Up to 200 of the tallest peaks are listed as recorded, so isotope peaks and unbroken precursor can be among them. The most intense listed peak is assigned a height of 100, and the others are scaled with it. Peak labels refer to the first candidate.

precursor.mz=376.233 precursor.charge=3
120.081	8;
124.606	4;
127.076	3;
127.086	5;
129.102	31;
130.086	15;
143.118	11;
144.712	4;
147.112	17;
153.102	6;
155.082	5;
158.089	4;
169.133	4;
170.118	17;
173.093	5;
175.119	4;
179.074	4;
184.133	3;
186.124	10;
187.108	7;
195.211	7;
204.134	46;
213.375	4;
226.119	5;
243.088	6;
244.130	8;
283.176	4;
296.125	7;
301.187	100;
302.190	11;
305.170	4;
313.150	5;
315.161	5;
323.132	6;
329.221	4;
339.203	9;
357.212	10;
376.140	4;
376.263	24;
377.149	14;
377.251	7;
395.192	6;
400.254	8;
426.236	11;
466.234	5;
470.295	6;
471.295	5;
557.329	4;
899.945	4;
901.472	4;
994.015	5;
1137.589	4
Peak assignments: y(1) at 147.112; y(2) at 204.134; y(3) at 301.187; y(4) at 400.254; b(2) at 244.130; b(3) at 357.212; b(4) at 470.295; b(5) at 557.329; y(1)-H2O at 129.102; y(1)-NH3 at 130.086; y(2)-H2O at 186.124; y(2)-NH3 at 187.108; y(3)-H2O at 283.176; b(2)-H2O at 226.119; b(3)-H2O at 339.203; a(3) at 329.221; int. PG-CO at 127.086; int. PG at 155.082; y(3)+i at 302.190
Best candidate: DKILSVAVPGK (prob. 50%); else DKLLSVAVPGK (prob. 50%)

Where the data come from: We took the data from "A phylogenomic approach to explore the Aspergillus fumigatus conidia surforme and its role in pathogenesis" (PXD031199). Recorded for this sample: material: conidial surface peptides (trypsin shaving); medium: potato dextrose agar. Proteins were cut into peptides with trypsin. Instrument of acquisition: Q Exactive HF.